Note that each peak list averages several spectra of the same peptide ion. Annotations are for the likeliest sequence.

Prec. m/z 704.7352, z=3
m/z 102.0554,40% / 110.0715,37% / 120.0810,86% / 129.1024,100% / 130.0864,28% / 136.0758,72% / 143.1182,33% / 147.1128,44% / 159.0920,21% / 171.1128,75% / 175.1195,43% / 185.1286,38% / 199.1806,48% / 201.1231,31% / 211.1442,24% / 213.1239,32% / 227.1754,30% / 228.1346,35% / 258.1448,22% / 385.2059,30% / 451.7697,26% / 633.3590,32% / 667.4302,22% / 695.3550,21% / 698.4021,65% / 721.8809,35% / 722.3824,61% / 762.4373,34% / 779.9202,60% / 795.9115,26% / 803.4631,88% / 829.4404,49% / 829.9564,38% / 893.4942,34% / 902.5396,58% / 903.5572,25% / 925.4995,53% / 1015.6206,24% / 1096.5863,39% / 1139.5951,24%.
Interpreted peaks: 147.1128 -> y(1); 633.3590 -> y(5); 803.4631 -> y(7); 902.5396 -> y(8); 451.7697 -> y(8)++; 1015.6206 -> y(9); 779.9202 -> y(14)++; 171.1128 -> b(2); 129.1024 -> y(1)-H2O; 130.0864 -> y(1)-NH3; 258.1448 -> y(2)-NH3; 143.1182 -> a(2); 102.0554 -> imm. E; 903.5572 -> y(8) M+1
Leading candidate: GIIK(carb)VGEEVEIVGIKETQK (high, 85%)
Modifications: carbamylation on K4; Formula: C93H162N24O31; Theoretical neutral mass: 2111.1838 Da; Explained intensity: 39%; Order not shown by the fragments: G1-I2, I3-V5, G6-E10, G13-I14, K15-Q18

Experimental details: This one is from Escherichia coli. Fragment ions were generated by HCD.